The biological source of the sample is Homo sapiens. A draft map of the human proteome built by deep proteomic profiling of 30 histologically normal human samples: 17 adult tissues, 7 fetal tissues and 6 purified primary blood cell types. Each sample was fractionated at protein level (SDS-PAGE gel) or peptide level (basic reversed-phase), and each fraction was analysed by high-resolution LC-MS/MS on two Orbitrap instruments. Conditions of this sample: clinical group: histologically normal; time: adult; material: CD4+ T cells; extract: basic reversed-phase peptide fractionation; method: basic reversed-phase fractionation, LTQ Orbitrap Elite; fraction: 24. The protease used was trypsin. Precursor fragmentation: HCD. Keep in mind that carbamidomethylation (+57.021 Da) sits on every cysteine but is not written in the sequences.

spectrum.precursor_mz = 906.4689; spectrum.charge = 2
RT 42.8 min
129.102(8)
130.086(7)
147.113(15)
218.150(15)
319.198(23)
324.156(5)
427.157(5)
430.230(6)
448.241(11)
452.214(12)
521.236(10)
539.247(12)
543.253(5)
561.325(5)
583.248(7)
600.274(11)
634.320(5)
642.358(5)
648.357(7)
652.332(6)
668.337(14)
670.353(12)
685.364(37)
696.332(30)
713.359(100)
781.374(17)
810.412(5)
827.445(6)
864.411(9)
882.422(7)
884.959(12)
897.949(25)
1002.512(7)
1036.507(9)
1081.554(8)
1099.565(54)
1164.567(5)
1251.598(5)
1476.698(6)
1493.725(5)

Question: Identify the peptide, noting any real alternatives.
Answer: [Carbamyl]-DREVGIPPEQSLETAK
Probability correct: 0.90

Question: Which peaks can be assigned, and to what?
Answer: 129.102 (y1-H2O+) | 130.086 (y1-NH3+) | 147.113 (y1+) | 218.150 (y2+) | 319.198 (y3+) | 324.156 (PPE internal) | 427.157 (b3-NH3+) | 430.230 (y4-H2O+) | 448.241 (y4+) | 452.214 (PPEQ internal) | 539.247 (PPEQS internal) | 543.253 (b4+) | 561.325 (y5+) | 583.248 (b5-NH3+) | 600.274 (b5+) | 648.357 (y6+) | 652.332 (PPEQSL internal) | 685.364 (a6+) | 696.332 (b6-NH3+) | 713.359 (b6+) | 810.412 (b7+) | 827.445 (y15++) | 897.949 (prec-NH3++) | 1002.512 (y9+) | 1036.507 (b9+) | 1081.554 (y10-H2O+) | 1099.565 (y10+) | 1164.567 (b10+) | 1251.598 (b11+) | 1476.698 (b13-NH3+) | 1493.725 (b13+)